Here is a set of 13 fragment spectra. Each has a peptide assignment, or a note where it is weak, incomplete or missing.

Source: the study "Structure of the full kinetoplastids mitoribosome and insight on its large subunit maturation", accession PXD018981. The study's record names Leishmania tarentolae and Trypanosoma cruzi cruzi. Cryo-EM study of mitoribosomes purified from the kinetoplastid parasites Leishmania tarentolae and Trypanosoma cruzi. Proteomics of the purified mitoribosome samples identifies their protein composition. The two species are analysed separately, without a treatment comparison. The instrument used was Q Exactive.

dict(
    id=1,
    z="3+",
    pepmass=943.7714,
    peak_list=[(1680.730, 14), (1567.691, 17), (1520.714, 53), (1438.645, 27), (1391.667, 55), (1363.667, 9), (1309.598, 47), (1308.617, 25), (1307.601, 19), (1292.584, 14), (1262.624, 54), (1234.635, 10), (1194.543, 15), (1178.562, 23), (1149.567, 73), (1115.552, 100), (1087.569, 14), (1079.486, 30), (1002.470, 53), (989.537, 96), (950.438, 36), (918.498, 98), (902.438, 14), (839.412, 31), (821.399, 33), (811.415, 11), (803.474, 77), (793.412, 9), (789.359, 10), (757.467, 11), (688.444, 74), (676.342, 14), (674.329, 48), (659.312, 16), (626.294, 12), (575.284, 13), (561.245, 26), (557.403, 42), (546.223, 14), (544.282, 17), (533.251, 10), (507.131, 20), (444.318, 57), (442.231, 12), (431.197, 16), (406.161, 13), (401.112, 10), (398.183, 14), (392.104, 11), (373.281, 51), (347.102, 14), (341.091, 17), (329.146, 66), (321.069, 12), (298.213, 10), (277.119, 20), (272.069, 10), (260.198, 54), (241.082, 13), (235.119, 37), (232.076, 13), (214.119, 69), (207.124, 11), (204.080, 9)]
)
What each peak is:
m/z 1115.552: b9
m/z 1149.567: y10
m/z 214.119: b2
m/z 329.146: b3
m/z 1391.667: b11
m/z 1262.624: b10
m/z 1002.470: b8
m/z 1520.714: b12
m/z 674.329: int. PHYYL
m/z 1309.598: y11
m/z 235.119: int. PH
m/z 821.399: b7-H2O
m/z 839.412: b7
m/z 1438.645: y12
m/z 561.245: int. PHYY
m/z 277.119: int. FE
m/z 1567.691: y13
m/z 659.312: b6-NH3
m/z 1194.543: y19++
m/z 1087.569: a9
m/z 676.342: b6
m/z 1680.730: b13
m/z 398.183: int. PHY
m/z 575.284: y10++
m/z 406.161: int. FEE
m/z 442.231: b4
m/z 811.415: a7
m/z 207.124: int. PH-CO
m/z 1234.635: a10
m/z 298.213: int. LAL
m/z 1363.667: a11
Peptide matches:
* NVDIPHYYLFEEC(cam)CADNM(ox)LALIK(ac) (confident)
Theoretical neutral mass: 2828.2860 Da; Intensity explained: 51%; Residues the ladder does not order: N1-V2, P5-H6, C14-K23

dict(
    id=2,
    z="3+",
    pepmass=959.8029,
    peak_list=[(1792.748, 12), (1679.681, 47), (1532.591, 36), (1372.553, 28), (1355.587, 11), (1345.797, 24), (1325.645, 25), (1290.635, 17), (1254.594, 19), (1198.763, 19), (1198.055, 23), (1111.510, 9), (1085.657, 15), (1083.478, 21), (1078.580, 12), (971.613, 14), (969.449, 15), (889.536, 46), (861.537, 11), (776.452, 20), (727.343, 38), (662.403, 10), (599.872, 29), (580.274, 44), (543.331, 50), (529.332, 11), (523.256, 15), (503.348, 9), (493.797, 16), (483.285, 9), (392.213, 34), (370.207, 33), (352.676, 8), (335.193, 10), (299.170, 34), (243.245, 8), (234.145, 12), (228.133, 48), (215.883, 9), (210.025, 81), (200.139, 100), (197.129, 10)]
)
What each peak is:
m/z 200.139: a2
m/z 543.331: b10++
m/z 228.133: b2
m/z 1679.681: y14
m/z 889.536: b8
m/z 580.274: y6
m/z 727.343: y7
m/z 1532.591: y13
m/z 392.213: y4
m/z 299.170: b3
m/z 370.207: b4
m/z 599.872: b11++
m/z 1372.553: y12
m/z 1325.645: y23++
m/z 1345.797: b12
m/z 1198.055: y20++
m/z 1083.478: y10
m/z 776.452: b7
m/z 1254.594: y21++
m/z 493.797: b9++
m/z 1085.657: b10
m/z 523.256: y5
m/z 969.449: y9
m/z 234.145: y2
m/z 1792.748: y15
m/z 861.537: a8
m/z 197.129: int. PV
m/z 335.193: y3
m/z 483.285: b5
Peptide matches:
* NIAAIHRIPVIFC(cam)C(cam)ENNQFGMGTSK (confident)
Theoretical neutral mass: 2876.3884 Da; Intensity explained: 79%; Residues the ladder does not order: N1-I2, H6-R7, C14-E15, N17-Q18, S24-K25

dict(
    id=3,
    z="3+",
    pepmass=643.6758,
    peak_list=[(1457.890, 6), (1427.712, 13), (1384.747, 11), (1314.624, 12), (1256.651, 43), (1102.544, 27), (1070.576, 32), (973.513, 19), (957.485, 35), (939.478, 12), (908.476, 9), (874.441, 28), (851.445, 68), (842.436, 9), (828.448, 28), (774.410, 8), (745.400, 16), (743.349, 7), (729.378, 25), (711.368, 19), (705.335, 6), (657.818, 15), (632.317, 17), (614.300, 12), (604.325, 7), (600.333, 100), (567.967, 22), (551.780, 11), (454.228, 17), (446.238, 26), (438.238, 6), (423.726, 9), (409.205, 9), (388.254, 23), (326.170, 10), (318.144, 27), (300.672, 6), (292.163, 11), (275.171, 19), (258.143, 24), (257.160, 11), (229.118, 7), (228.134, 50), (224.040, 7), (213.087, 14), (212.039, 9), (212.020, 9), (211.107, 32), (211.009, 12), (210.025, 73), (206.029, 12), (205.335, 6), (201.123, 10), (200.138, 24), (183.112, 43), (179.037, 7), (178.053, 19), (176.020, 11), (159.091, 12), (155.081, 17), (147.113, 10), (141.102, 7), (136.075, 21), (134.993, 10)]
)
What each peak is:
m/z 600.333: y5
m/z 1256.651: y10
m/z 957.485: y8
m/z 1070.576: y9
m/z 828.448: y7
m/z 729.378: y6
m/z 258.143: y2-NH3
m/z 388.254: y3
m/z 136.075: immonium Y
m/z 711.368: y6-H2O
m/z 275.171: y2
m/z 454.228: int. PDIQ
m/z 745.400: int. PK(ac)YKW
m/z 159.091: immonium W
m/z 939.478: y8-H2O
m/z 257.160: y2-H2O
m/z 1384.747: y11
m/z 326.170: int. VEP
m/z 147.113: y1
m/z 774.410: y12++
m/z 300.672: y5++
Peptide matches:
* NPK(ac)YKWLEVEPDIQK (probable)
Theoretical neutral mass: 1928.0044 Da; Intensity explained: 39%; Residues the ladder does not order: N1-K3, P11-D12

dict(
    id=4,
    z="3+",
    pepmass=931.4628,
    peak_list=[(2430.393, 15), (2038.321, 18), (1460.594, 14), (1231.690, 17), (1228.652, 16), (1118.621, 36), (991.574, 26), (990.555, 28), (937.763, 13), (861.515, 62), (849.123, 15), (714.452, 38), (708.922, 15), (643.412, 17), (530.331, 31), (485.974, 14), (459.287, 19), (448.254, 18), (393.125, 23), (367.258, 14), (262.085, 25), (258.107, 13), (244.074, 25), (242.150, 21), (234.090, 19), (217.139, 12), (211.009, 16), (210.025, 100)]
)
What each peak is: none
Peptide matches: not identified

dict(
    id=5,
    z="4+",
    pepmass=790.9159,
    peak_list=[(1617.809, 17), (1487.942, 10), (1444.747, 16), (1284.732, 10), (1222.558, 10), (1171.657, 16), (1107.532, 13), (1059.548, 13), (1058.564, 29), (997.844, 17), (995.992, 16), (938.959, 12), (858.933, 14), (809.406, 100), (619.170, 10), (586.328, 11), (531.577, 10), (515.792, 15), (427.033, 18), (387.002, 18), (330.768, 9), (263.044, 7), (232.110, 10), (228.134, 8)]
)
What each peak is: none
Peptide matches: no reliable match

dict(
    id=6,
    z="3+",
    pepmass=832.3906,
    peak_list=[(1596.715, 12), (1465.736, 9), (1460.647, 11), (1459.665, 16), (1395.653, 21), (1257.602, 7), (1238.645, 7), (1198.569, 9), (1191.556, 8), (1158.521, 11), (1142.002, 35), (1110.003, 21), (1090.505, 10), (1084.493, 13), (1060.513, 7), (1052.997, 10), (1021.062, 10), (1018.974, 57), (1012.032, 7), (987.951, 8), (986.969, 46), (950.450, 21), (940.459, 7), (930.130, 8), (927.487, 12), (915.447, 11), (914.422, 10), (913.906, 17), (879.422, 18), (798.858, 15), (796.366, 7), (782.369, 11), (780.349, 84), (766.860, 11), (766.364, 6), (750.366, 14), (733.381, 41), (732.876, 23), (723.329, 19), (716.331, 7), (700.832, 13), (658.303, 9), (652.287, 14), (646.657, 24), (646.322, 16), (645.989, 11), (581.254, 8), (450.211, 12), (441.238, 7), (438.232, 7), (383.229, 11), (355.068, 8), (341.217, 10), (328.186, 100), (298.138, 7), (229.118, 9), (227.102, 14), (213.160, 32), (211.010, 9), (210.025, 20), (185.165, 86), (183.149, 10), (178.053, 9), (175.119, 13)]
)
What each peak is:
m/z 328.186: b3
m/z 185.165: a2
m/z 780.349: y8
m/z 1018.974: y20++
m/z 986.969: y20-CH4SO++
m/z 1142.002: y22++
m/z 213.160: b2
m/z 1395.653: y15-CH4SO
m/z 950.450: y10
m/z 1110.003: y22-CH4SO++
m/z 723.329: y7
m/z 879.422: y9
m/z 913.906: y18++
m/z 1459.665: y15
m/z 798.858: y16++
m/z 652.287: y6
m/z 175.119: y1
m/z 1084.493: y21++
m/z 1596.715: y16
m/z 450.211: y4
m/z 1460.647: y15 M+1
m/z 766.860: y16-CH4SO++
m/z 914.422: y18++ M+1
m/z 1090.505: y12-CH4SO
m/z 229.118: int. ID
m/z 1191.556: y13-CH4SO
m/z 581.254: y5
m/z 441.238: int. PITE
Peptide matches:
* VIDMPITEHGFTGM(ox)AVGAAMSGMR (confident)
Theoretical neutral mass: 2494.1477 Da; Intensity explained: 64%; Residues the ladder does not order: V1-I2, P5-I6, T7-E8, G10-M14, S21-M23

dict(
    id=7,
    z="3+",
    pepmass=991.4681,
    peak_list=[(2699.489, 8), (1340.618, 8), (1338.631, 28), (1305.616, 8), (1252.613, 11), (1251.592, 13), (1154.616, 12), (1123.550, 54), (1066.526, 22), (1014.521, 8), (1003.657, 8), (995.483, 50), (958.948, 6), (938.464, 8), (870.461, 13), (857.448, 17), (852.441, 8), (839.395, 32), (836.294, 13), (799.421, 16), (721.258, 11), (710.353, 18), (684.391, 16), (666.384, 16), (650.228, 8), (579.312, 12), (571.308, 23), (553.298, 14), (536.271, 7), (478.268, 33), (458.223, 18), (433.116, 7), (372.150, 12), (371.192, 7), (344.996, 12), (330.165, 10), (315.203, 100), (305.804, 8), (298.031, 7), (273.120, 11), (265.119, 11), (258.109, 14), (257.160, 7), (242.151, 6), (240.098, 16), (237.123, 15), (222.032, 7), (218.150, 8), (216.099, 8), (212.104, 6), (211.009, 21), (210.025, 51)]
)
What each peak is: none
Peptide matches: unknown

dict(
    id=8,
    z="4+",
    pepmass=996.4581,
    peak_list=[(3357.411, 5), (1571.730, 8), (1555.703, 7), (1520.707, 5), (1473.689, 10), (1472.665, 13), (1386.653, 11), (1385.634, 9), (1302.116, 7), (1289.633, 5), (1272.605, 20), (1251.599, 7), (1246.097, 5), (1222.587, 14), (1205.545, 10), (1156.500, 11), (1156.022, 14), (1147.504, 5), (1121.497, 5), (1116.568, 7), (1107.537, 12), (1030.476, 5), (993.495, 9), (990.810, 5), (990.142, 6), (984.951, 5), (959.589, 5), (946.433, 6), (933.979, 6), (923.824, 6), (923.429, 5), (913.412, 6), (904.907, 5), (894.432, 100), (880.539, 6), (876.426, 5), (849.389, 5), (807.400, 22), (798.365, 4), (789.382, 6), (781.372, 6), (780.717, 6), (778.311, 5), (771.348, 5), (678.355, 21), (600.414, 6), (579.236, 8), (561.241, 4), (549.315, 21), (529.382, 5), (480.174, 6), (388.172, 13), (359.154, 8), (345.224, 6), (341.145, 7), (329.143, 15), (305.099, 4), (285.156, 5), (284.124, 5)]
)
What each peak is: none
Peptide matches: no reliable match

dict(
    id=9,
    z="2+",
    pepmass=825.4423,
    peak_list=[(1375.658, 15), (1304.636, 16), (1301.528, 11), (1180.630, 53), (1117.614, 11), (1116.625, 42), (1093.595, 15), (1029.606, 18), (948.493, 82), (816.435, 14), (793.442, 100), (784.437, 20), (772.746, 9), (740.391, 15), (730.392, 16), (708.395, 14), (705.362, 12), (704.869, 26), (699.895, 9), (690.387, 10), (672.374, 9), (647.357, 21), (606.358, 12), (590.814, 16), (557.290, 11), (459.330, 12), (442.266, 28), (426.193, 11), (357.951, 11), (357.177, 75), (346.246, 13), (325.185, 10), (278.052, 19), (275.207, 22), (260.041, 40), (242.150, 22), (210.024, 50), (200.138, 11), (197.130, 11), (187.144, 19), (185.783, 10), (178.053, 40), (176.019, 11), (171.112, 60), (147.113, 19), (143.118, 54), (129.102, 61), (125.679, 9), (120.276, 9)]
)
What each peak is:
m/z 793.442: precursor-CH4SO++
m/z 357.177: b4
m/z 129.102: y1-H2O
m/z 171.112: b2
m/z 143.118: a2
m/z 1180.630: y10
m/z 1116.625: y10-CH4SO
m/z 442.266: int. KELA
m/z 704.869: y12++
m/z 275.207: y2
m/z 242.150: b3
m/z 647.357: y11++
m/z 147.113: y1
m/z 1029.606: y9-CH4SO
m/z 1304.636: b12
m/z 590.814: y10++
m/z 740.391: y13++
m/z 1093.595: y9
m/z 1375.658: b13
m/z 816.435: precursor-H2O++
m/z 708.395: y13-CH4SO++
m/z 346.246: y3
m/z 459.330: y4
m/z 705.362: y12++ M+1
m/z 557.290: b6
m/z 1117.614: y10-CH4SO M+1
Peptide matches:
* GLADISTEM(ox)KELAKK (confident)
Theoretical neutral mass: 1648.8706 Da; Intensity explained: 64%; Residues the ladder does not order: G1-L2, T7-E11

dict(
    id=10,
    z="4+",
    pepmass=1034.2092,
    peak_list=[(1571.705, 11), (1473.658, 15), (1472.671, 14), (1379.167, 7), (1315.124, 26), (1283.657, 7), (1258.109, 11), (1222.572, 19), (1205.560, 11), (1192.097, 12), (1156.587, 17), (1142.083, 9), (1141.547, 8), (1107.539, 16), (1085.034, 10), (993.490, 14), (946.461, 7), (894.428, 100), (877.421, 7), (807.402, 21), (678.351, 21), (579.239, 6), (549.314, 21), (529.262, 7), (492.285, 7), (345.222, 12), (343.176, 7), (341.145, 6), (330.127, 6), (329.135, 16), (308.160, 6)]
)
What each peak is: none
Peptide matches: unidentified

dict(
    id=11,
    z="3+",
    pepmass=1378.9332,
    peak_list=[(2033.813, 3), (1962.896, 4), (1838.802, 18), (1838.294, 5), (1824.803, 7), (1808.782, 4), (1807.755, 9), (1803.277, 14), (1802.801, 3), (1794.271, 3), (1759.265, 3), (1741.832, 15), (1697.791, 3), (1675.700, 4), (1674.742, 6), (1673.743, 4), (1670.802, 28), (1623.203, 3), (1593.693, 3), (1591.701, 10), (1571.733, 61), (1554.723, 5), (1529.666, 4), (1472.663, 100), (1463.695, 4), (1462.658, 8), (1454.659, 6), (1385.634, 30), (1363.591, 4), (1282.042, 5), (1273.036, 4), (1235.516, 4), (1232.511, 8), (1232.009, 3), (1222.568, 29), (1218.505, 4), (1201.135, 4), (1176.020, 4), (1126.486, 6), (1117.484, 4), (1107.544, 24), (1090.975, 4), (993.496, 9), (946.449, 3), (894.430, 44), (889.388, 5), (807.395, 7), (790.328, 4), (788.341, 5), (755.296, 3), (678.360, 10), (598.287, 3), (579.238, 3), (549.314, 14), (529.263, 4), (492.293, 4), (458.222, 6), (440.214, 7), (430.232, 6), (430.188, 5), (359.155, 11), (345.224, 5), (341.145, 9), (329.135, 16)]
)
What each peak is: none
Peptide matches: no peptide assigned

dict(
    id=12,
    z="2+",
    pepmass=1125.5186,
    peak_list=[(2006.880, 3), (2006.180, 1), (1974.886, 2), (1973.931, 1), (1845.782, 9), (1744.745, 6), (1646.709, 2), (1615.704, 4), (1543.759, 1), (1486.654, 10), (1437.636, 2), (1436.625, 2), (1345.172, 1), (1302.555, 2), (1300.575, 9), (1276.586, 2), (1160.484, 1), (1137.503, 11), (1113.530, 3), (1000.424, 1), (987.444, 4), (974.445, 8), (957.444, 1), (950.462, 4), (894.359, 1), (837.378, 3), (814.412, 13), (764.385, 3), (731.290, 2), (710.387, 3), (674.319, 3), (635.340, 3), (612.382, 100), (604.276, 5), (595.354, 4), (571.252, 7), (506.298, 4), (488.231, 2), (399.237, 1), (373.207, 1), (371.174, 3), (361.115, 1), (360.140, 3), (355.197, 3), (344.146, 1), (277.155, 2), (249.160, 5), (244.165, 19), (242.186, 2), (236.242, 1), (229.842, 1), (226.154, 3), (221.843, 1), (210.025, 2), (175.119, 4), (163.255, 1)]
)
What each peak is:
m/z 244.165: y2
m/z 814.412: y7
m/z 1137.503: y9
m/z 1486.654: y11
m/z 1300.575: y10
m/z 1845.782: y14
m/z 974.445: y8
m/z 571.252: int. PLC(cam)AE
m/z 1744.745: y13
m/z 249.160: a2
m/z 604.276: y5
m/z 1615.704: y12
m/z 987.444: y15++
m/z 950.462: b7
m/z 506.298: b4
m/z 2006.880: b15
m/z 1113.530: b8
m/z 355.197: y3-H2O
m/z 764.385: b6
m/z 371.174: int. C(cam)PL
m/z 226.154: y2-H2O
m/z 635.340: b5
m/z 360.140: int. TEE
m/z 277.155: b2
m/z 1437.636: b10 M+1
m/z 1436.625: b10
m/z 1276.586: b9
m/z 242.186: int. LK
m/z 488.231: int. KTEE
m/z 361.115: int. C(cam)AE
m/z 373.207: y3
Peptide matches:
* YLKTEEWYYC(cam)PLC(cam)AEPK (confident)
Theoretical neutral mass: 2249.0173 Da; Intensity explained: 52%; Residues the ladder does not order: Y1-L2, P11-L12, C13-A14, P16-K17

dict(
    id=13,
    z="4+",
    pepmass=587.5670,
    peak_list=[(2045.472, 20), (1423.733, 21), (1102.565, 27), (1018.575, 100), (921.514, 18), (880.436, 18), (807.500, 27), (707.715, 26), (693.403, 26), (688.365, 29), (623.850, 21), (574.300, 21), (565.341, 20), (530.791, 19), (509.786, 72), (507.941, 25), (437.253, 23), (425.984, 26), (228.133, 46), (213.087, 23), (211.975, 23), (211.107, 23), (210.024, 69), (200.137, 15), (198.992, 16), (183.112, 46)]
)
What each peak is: none
Peptide matches: unassigned